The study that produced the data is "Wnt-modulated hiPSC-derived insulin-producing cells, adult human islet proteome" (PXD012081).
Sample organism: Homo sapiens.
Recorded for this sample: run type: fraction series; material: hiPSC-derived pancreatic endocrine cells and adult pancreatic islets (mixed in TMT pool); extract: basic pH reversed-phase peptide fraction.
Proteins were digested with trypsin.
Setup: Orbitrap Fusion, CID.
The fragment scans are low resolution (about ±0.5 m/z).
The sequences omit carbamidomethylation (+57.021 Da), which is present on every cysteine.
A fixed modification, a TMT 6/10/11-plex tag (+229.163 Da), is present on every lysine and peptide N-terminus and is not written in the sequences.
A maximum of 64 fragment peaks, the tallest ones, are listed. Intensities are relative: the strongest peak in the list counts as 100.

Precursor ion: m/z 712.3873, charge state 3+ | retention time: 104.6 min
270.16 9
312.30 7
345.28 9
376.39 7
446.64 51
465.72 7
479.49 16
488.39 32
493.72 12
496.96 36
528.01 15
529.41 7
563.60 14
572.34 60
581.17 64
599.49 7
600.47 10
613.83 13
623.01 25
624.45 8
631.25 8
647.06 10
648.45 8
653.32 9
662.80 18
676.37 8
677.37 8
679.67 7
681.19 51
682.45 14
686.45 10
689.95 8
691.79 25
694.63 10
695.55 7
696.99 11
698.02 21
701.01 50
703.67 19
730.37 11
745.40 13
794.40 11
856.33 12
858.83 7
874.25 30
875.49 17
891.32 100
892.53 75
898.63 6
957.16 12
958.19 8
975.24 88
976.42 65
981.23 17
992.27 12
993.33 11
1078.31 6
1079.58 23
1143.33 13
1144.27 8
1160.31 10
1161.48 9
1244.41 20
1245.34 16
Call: LWSEETPATPIGQAIHR
P(correct): 99%
Close rivals: n/a
PTMs: only the fixed ones
Elemental formula: C93[13C]4H152N25[15N]O28
Error: +1.3 ppm
Intensity explained: 51%
Backbone bonds with an ion: 7 of 16
Protein's organism: Homo sapiens
Observed mass: 2134.140 Da
Identified fragments: 681.19 y6, 794.40 y7, 891.32 y8, 446.64 y8^2, 992.27 y9, 496.96 y9^2, 581.17 y11^2, 631.25 y12^2, 874.25 b5, 975.24 b6, 1143.33 b8, 572.34 b8^2, 1244.41 b9, 981.23 b16^2, 613.83 b9-H2O^2, 856.33 b14^2 or b5-H2O, 976.42 b6 M+1, 1144.27 b8 M+1, 1245.34 b9 M+1